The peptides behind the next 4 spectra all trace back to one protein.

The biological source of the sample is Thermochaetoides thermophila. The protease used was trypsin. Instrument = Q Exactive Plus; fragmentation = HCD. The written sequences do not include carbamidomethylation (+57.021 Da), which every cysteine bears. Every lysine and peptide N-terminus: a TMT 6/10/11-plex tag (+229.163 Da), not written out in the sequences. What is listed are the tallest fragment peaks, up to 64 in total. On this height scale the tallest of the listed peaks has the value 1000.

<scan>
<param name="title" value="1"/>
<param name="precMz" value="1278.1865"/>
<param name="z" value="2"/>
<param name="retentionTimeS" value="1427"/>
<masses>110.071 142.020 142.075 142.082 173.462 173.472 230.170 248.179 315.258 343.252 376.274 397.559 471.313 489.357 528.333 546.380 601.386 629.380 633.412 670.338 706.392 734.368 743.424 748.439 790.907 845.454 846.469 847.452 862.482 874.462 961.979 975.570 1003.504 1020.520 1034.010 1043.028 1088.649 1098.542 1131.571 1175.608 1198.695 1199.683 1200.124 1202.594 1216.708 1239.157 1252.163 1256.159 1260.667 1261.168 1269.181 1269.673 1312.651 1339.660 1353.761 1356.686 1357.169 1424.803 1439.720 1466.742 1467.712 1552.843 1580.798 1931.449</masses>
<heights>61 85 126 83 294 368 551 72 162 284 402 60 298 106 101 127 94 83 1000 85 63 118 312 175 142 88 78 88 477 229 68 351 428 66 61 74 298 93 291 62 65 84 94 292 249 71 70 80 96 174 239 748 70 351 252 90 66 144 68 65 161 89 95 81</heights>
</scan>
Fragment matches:
y1 +K	376.274
y2 +L	489.357
y3 +G	546.380
y4 +S	633.412
y5 +D	748.439
y6 +N	862.482
y7 +I	975.570
y8 +L	1088.649
y9 +Q	1216.708
y10 +H	1353.761
y11 +A	1424.803
y12 +Q	1552.843
y17^2+	1043.028
b1 +L	343.252
b2 +Q	471.313
b3 +G	528.333
b4 +T	629.380
b5 +N	743.424
b6 +M	874.462
b7 +E	1003.504
b8 +Q	1131.571
b9 +A	1202.594
b10 +H	1339.660
b10^2+	670.338
b11 +Q	1467.712
b11^2+	734.368
b12 +L	1580.798
b12^2+	790.907
b13^2+ +I	847.452
b15^2+ +ND	961.979
b17^2+ +SG	1034.010
y6-NH3	845.454
y9-H2O	1198.695
y9-NH3	1199.683
y18-NH3^2+	1098.542
a1	315.258
a4	601.386
a6	846.469
a11	1439.720
parent-H2O^2+	1269.181
parent-NH3^2+	1269.673
Imm-H	110.071
tag ion	230.170
Suggested sequence: LQGTNMEQAHQLINDSGLK
Estimated probability: 0.99

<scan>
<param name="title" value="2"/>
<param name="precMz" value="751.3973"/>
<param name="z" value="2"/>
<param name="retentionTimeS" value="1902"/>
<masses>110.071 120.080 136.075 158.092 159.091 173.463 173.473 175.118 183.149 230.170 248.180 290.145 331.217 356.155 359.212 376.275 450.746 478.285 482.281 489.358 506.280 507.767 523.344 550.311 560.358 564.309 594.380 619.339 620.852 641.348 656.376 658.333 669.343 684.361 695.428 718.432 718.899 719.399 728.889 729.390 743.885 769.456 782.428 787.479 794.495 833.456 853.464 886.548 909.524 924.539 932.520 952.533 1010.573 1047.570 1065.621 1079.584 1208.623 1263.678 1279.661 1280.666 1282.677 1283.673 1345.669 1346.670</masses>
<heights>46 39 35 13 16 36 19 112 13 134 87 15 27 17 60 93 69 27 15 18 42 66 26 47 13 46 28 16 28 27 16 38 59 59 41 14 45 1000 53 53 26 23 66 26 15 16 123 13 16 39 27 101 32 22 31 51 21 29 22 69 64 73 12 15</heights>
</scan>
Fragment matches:
y1 +R	175.118
y2 +D	290.145
y7	833.456
b1 +E	359.212
b2 +F	506.280
b3 +Y	669.343
b4 +L	782.428
b5 +A	853.464
b6 +V	952.533
b7 +L	1065.621
y1-NH3	158.092
y6-CH4SO	656.376
y7-CH4SO	769.456
y8-CH4SO	932.520
y9-CH4SO	1079.584
b9-CH4SO	1263.678
a1	331.217
a2	478.285
a3	641.348
a6	924.539
parent-CH4SO^2+	719.399
Imm-F	120.080
Imm-Y	136.075
tag ion	230.170
Suggested sequence: EFYLAVLM(ox)DR
Estimated probability: 0.99

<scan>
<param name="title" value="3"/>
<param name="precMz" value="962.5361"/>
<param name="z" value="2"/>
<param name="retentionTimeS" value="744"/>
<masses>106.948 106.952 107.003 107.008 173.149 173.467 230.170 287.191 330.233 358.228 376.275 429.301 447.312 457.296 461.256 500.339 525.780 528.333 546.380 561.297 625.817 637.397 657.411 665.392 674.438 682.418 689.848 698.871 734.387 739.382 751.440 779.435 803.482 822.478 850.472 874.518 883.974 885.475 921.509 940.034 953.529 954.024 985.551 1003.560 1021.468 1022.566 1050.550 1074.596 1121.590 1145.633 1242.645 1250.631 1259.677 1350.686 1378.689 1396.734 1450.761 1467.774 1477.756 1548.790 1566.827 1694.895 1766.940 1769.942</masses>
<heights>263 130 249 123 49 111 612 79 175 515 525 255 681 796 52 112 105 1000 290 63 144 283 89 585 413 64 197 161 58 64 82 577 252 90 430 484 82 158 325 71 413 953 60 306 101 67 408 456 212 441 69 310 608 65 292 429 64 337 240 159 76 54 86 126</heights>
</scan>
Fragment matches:
y1 +K	376.275
y2 +A	447.312
y3 +V	546.380
y4 +Q	674.438
y5 +E	803.482
y6 +A	874.518
y7 +E	1003.560
y8 +A	1074.596
y9 +A	1145.633
y10 +N	1259.677
y11 +H	1396.734
y11^2+	698.871
y12 +A	1467.774
y12^2+	734.387
y13 +V	1566.827
b1 +G	287.191
b2 +A	358.228
b3 +V	457.296
b4 +A	528.333
b5 +H	665.392
b6 +N	779.435
b7 +A	850.472
b8 +A	921.509
b8^2+	461.256
b9 +E	1050.550
b9^2+	525.780
b10 +A	1121.590
b10^2+	561.297
b11 +E	1250.631
b11^2+	625.817
b12 +Q	1378.689
b12^2+	689.848
b13 +V	1477.756
b13^2+	739.382
b14 +A	1548.790
y4-NH3	657.411
y7-H2O	985.551
y10-NH3	1242.645
a2	330.233
a3	429.301
a4	500.339
a5	637.397
a6	751.440
a7	822.478
a12	1350.686
parent-H2O^2+	953.529
parent-NH3^2+	954.024
tag ion	230.170
Suggested sequence: GAVAHNAAEAEQVAK
Estimated probability: 0.99

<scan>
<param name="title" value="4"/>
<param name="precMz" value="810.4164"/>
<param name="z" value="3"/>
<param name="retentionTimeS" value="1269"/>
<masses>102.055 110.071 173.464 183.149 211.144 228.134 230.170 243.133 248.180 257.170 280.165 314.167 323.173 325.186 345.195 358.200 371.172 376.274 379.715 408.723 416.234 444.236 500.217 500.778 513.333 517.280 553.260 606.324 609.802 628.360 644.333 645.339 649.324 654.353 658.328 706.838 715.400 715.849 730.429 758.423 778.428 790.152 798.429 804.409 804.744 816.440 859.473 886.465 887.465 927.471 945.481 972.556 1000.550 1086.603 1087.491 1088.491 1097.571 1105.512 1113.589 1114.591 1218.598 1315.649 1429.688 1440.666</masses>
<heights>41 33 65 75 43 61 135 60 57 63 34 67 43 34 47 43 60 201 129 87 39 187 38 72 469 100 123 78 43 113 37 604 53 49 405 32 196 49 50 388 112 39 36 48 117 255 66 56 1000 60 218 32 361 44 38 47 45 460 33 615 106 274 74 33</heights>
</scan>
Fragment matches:
y1 +K	376.274
y2 +H	513.333
y2^2+	257.170
y3 +D	628.360
y4^2+ +S	358.200
y5 +T	816.440
y5^2+	408.723
y6 +E	945.481
y7 +C	1105.512
y7^2+	553.260
y8 +L	1218.598
y8^2+	609.802
y9 +P	1315.649
y9^2+	658.328
y10 +N	1429.688
b1 +D	345.195
b2 +A	416.234
b3 +T	517.280
b4 +Q	645.339
b5 +I	758.423
b6 +E	887.465
b7 +I	1000.550
b8 +N	1114.591
y5-H2O	798.429
y6-H2O	927.471
y7-NH3	1088.491
y9-H2O^2+	649.324
y10-NH3^2+	706.838
b8-NH3	1097.571
a5	730.429
a6	859.473
a7	972.556
a8	1086.603
parent-H2O^3+	804.409
parent-NH3^3+	804.744
int(PL-CO)	183.149
int(PL)	211.144
int(IN)	228.134
int(IE)	243.133
int(INP)	325.186
int(PLC)	371.172
int(PLCE)	500.217
Imm-E	102.055
Imm-H	110.071
tag ion	230.170
Suggested sequence: DATQIEINPLCETSDHK
Estimated probability: 0.99

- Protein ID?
  Succinate--CoA ligase [ADP-forming] subunit beta, mitochondrial (CTHT_0005390, G0RY46, Chaetomium thermophilum).

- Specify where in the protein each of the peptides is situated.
  GAVAHNAAEAEQVAK (501-515), EFYLAVLMDR (593-602), DATQIEINPLCETSDHK (678-694), LQGTNMEQAHQLINDSGLK (835-853).

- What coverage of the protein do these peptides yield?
  The covered part amounts to 61 of 890 residues (7%).